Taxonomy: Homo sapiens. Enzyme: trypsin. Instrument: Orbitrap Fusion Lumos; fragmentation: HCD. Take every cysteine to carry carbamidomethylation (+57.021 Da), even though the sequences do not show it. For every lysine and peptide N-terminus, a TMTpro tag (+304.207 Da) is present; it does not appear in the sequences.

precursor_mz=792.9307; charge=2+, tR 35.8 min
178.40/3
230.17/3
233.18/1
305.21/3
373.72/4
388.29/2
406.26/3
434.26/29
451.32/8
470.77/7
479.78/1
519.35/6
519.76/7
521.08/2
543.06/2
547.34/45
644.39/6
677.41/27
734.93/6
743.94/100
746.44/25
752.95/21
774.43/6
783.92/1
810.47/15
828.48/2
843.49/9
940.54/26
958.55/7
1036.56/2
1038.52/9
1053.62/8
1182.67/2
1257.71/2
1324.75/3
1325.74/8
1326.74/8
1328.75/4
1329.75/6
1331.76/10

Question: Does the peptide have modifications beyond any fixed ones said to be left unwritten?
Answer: Yes. Present: phosphorylation on S5.

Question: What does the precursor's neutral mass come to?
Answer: With 1.00728 as the proton mass, (m/z − 1.00728) × 2 = 1583.847 Da.

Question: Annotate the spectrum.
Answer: [(305.21, "cleaved tag"), (373.72, "y4-H3PO4 2+"), (406.26, "a1"), (434.26, "b1"), (451.32, "y1"), (470.77, "y6-H3PO4 2+"), (519.35, "a2"), (519.76, "y6 2+"), (547.34, "b2"), (644.39, "b3"), (677.41, "y3"), (743.94, "prec-H3PO4 2+"), (746.44, "y4-H3PO4"), (783.92, "prec-H2O 2+"), (810.47, "b5-H3PO4"), (843.49, "y5-H3PO4"), (940.54, "y6-H3PO4"), (1036.56, "b7-H3PO4"), (1038.52, "y6"), (1053.62, "y7-H3PO4")]

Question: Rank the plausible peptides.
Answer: ELPPS[+79.9663]PEK [near certain]

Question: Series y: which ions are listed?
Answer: y1, y3 and y6.

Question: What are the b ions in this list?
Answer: b1, b2 and b3.

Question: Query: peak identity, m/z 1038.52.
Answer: m/z 1038.52: y6, the last 6 residues (PPSPEK), charge 1+.

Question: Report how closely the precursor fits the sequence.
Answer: The calculated m/z equals 792.9301; accordingly, the error equals +0.7 ppm.